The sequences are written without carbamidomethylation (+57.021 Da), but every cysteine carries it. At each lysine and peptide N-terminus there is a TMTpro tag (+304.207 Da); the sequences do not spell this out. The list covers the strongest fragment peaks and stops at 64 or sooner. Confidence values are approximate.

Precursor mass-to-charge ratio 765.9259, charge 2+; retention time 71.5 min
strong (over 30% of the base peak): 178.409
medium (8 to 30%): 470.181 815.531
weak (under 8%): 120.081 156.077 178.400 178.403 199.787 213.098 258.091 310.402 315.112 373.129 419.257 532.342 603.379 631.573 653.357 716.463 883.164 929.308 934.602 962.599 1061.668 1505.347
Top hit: NIAIVFVPCGH [99%]
PTMs: only the fixed ones; Elemental formula: C64[13C]7H112N16[15N]2O17S; Calculated monoisotopic mass: 1529.8349 Da; Precursor error: +1.5 ppm
Annotation:
m/z 120.081: immonium F
m/z 156.077: y1
m/z 213.098: y2
m/z 315.112: internal PCG
m/z 373.129: y3
m/z 419.257: b1
m/z 470.181: y4
m/z 532.342: b2
m/z 603.379: b3
m/z 716.463: b4
m/z 815.531: b5
m/z 934.602: a6
m/z 962.599: b6
m/z 1061.668: b7

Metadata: The sample under study is from Homo sapiens. Digestion of the proteins employed trypsin. Peptides were fragmented with HCD and the spectra were recorded on Orbitrap Fusion Lumos.